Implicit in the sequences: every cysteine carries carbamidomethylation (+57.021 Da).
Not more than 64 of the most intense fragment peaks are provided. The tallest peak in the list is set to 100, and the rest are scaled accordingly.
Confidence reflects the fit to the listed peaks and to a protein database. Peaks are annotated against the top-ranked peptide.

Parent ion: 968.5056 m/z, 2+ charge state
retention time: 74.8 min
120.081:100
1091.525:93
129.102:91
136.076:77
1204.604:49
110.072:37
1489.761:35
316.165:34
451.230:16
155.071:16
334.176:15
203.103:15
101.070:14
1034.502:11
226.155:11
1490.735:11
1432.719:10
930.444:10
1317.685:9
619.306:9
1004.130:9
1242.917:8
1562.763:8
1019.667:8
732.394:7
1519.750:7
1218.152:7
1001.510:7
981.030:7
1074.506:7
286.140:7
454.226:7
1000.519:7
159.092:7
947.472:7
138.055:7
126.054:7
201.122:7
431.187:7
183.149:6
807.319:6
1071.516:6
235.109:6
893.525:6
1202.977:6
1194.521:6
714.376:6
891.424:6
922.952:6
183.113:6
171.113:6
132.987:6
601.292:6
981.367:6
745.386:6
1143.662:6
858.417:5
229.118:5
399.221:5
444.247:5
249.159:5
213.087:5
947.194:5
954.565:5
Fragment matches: 101.070 -> Imm-Q | 120.081 -> Imm-F | 171.113 -> int. LG | 229.118 -> y2-NH3 | 235.109 -> b2 | 286.140 -> int. LGD | 316.165 -> b3-H2O | 334.176 -> b3 | 399.221 -> int. LGDI | 601.292 -> b6-H2O | 619.306 -> b6 | 714.376 -> b7-H2O | 732.394 -> b7 | 745.386 -> y6 | 858.417 -> y7-H2O | 930.444 -> y8-NH3 | 947.472 -> y8 | 1034.502 -> y9 | 1074.506 -> y10-NH3 | 1091.525 -> y10 | 1204.604 -> y11 | 1317.685 -> y12 | 1432.719 -> y13 | 1489.761 -> y14
Hits:
#1 FSVLGDILGSAMRNTQNL, 99%
Mods: none | Precursor mass error: +4.3 ppm | Intensity explained: 49% | Organism: Bos taurus | Neutral mass: 1934.997 Da | Order not shown by the fragments: F1-S2, A11-M12, R13-L18

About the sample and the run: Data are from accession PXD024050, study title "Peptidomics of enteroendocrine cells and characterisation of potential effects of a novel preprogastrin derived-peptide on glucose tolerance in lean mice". Taxon: Mus musculus. Digestion protocol: none (no protease). Measurements were performed with Q Exactive as the instrument.